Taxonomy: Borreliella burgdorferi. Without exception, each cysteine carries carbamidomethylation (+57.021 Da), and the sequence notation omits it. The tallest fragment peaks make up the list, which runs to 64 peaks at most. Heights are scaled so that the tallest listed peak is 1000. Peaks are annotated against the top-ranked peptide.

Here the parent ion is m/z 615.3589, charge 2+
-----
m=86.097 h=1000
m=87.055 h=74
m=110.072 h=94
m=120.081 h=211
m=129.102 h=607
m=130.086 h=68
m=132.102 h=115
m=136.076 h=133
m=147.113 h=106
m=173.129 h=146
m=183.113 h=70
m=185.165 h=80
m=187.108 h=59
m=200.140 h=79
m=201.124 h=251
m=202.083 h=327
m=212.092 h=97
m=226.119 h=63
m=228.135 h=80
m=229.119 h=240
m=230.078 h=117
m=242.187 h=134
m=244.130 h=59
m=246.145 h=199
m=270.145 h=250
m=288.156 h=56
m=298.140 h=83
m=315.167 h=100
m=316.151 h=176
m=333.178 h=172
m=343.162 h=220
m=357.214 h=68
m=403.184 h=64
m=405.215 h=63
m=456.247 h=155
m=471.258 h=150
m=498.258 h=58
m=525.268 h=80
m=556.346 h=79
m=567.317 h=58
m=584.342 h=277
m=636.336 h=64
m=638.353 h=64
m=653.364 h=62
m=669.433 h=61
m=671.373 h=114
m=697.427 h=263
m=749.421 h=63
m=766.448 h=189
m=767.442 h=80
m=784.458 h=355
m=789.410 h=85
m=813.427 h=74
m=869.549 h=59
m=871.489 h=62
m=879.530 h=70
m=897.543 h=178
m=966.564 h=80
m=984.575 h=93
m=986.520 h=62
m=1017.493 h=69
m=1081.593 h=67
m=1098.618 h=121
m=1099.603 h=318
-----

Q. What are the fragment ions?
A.
86.097	immonium L/I
87.055	immonium N
132.102	y1
173.129	internal LS-28
183.113	internal LS-18
201.124	internal LS
202.083	internal SN
228.135	y2-18
229.119	y2-17
230.078	internal N[Deamidated]N
242.187	b2
244.130	internal KN[Deamidated]
246.145	y2
270.145	internal SIS-18
288.156	internal SIS
315.167	y3-18
316.151	y3-17
333.178	y3
343.162	internal N[Deamidated]NI
357.214	b3
456.247	internal N[Deamidated]NIL
471.258	b4
556.346	a5
567.317	b5-17
584.342	b5
669.433	a6
697.427	b6
766.448	b7-18
767.442	b7-18 isotope
784.458	b7
869.549	a8
879.530	b8-18
897.543	b8
966.564	b9-18
984.575	b9
1081.593	b10-17
1098.618	b10
1099.603	y10-17

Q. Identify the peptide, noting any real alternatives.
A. LKN[Deamidated]NILSISNL
Match confidence: fairly confident, 90%
Alternatives: LKNN[Deamidated]ILSISNL - doubtful, 10%
The doubt is over which residue is modified.

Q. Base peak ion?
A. That peak, m/z 86.097, is immonium L/I: the immonium ion of leucine or isoleucine.

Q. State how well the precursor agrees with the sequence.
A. Theoretical m/z 615.3586; mass error +0.4 ppm.